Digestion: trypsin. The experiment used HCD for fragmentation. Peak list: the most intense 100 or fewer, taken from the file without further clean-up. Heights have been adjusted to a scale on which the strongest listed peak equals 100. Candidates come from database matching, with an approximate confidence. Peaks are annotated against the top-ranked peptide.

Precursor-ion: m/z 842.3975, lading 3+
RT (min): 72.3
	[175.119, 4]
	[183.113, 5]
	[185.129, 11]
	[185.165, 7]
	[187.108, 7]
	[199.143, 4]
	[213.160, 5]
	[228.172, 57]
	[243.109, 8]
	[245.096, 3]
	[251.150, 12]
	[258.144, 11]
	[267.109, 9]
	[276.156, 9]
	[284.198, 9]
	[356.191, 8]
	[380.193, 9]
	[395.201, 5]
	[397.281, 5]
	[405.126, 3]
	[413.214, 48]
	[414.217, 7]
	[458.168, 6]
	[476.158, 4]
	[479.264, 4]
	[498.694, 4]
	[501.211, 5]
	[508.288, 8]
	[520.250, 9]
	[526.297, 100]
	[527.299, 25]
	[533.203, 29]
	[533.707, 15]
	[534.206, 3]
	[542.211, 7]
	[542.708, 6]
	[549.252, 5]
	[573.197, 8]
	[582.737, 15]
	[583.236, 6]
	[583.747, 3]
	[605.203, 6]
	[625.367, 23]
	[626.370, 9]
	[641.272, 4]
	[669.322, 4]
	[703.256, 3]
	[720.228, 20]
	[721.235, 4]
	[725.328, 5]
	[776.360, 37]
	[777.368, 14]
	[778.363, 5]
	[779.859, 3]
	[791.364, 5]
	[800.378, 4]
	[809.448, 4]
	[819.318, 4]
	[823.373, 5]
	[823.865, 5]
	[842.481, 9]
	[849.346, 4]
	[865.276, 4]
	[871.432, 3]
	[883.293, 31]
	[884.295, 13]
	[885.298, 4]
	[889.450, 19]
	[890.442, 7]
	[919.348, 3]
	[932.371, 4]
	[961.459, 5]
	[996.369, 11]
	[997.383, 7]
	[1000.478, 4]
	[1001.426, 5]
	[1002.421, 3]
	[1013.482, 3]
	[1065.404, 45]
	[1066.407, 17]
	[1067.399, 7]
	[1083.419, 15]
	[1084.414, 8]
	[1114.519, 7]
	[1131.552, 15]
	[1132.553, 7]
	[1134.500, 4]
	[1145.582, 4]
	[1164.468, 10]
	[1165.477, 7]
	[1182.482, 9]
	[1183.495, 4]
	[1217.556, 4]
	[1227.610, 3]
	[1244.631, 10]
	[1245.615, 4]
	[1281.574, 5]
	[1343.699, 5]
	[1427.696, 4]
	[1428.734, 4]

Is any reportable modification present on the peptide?
Yes (oxidation on M1, carbamidomethylation on C3 and trioxidation on C16).

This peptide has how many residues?
A total of 21 residues.

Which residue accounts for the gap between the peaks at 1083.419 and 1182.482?
The step is 99.063; valine (V) has residue mass 99.068 and matches it.

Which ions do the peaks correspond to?
526.297 = y4, 413.214 = y3, 1065.404 = b9-H2O, 776.360 = y6, 883.293 = b7, 527.299 = y4 13C, 625.367 = y5, 720.228 = b6, 889.450 = y7, 1066.407 = b9-H2O 13C, 1083.419 = b9, 1131.552 = y9, 777.368 = y6 13C, 884.295 = b7 13C, 251.150 = int LH, 996.369 = b8, 258.144 = y2-H2O, 1244.631 = y10, 1164.468 = b10-H2O, 276.156 = y2, 1182.482 = b10, 267.109 = int HE, 626.370 = y5 13C, 380.193 = int LHE, 356.191 = int LNQ, 573.197 = int PC(cam)AED, 1084.414 = b9 13C, 243.109 = int NQ, 508.288 = y4-H2O, 1132.553 = y9 13C, 1114.519 = y9-NH3, 187.108 = int SV, 1165.477 = b10-H2O 13C, 185.165 = int VL-CO, 414.217 = y3 13C, 458.168 = int PC(cam)AE, 605.203 = b5, 395.201 = y3-H2O, 501.211 = int C(triox)VLH, 213.160 = int VL, 1343.699 = y11, 885.298 = b7 13C2, 865.276 = b7-H2O, 479.264 = int VLHE, 1000.478 = y8-NH3, 199.143 = int VV, 721.235 = b6 13C, 476.158 = b4, 1183.495 = b10 13C, 1217.556 = b11-CH4SO, 405.126 = b3, 871.432 = y7-H2O, 245.096 = b2, 1227.610 = y10-NH3

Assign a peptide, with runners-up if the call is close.
M(ox)PC(cam)AEDYLSVVLNQLC(triox)VLHEK - 0.85 or none of these - 0.15

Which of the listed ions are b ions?
b2, b3, b4, b5, b6, b7, b8, b9 and b10.

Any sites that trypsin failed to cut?
No missed sites.

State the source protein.
Albumin (ALB, P02768), residues 470 to 490.

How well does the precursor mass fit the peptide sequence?
We calculate m/z 842.3955, so the error is +2.3 ppm.